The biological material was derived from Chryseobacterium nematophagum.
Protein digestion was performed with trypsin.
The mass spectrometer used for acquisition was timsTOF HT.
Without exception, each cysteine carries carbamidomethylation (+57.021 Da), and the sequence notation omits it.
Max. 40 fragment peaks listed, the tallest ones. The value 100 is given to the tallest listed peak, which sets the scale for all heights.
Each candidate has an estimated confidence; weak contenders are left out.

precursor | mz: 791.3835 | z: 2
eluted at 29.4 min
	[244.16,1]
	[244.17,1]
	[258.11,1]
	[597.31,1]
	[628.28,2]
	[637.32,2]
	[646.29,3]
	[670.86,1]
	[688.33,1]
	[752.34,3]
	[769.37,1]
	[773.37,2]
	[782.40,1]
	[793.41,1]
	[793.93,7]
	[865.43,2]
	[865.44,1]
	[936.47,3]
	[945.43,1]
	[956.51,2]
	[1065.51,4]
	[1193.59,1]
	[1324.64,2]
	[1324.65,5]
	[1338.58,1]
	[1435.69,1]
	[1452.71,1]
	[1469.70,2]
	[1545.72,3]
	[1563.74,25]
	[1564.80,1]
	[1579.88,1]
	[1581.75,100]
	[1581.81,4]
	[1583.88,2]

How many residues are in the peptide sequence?
Peptide length = 13 residues.

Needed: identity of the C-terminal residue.
That is lysine (K).

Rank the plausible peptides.
EQMKEAIDEYTPK, probability 0.99

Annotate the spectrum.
[(244.17, "y2"), (258.11, "b2"), (597.31, "y10++"), (628.28, "b5-H2O"), (637.32, "y5"), (646.29, "b5"), (752.34, "y6"), (865.43, "y7"), (936.47, "y8"), (945.43, "b8"), (1065.51, "y9"), (1193.59, "y10"), (1324.65, "y11"), (1338.58, "b11"), (1435.69, "y12-NH3"), (1452.71, "y12"), (1581.75, "p")]

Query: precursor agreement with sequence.
Taking 791.3769 as the calculated m/z, the error equals +8.4 ppm.